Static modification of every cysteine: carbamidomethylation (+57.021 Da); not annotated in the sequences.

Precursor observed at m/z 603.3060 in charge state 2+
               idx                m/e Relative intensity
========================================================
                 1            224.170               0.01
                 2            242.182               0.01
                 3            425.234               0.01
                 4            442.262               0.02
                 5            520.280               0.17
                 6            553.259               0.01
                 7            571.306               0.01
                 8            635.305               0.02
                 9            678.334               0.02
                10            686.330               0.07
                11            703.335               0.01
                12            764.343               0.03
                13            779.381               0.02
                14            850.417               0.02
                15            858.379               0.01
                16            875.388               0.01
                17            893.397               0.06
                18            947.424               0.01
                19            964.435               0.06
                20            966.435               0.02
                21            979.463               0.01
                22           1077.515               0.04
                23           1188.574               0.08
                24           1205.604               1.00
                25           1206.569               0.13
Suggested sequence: KLAEEDPTFR (0.99)
PTMs: none | Molecular formula: C53H84N14O18 | Monoisotopic mass: 1204.6088 Da | Precursor error: -9.4 ppm | Cleavages seen: 6 of 9 | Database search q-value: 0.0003 | Neutral mass: 1204.597 Da | Cleavage: one end was not made by the enzyme | Order not shown by the fragments: P7-R10
Explained peaks:
* 520.280 = y4
* 635.305 = y5
* 764.343 = y6
* 893.397 = y7
* 964.435 = y8
* 1077.515 = y9
* 242.182 = b2
* 442.262 = b4
* 571.306 = b5
* 686.330 = b6
* 875.388 = y7-18
* 947.424 = y8-17
* 224.170 = b2-18
* 425.234 = b4-17
* 1205.604 = prec

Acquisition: Enzyme used for proteolysis: trypsin.